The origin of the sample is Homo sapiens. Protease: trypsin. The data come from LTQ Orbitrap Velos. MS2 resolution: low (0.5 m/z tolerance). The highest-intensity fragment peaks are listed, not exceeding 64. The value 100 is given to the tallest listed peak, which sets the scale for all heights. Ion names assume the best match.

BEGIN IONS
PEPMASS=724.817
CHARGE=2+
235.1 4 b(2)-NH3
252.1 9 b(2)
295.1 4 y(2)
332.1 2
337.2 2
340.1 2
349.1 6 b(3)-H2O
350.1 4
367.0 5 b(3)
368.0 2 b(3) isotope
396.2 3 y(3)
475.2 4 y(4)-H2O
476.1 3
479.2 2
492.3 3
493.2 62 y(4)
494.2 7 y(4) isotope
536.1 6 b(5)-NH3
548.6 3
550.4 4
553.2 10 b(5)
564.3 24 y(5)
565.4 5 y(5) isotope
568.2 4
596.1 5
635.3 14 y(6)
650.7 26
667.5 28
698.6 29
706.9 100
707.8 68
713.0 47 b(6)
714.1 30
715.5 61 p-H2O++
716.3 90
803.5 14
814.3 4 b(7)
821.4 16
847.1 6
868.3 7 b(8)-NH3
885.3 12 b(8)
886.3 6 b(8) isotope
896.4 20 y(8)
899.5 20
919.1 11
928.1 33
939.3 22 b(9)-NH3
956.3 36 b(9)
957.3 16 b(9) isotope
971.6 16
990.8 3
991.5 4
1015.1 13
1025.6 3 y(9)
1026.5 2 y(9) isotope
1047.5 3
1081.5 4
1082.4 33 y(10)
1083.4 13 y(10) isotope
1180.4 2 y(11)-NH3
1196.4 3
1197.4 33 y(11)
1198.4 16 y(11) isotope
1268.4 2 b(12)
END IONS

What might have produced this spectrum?
NHDGEC(cam)TAAPTNR(+6), probability 99%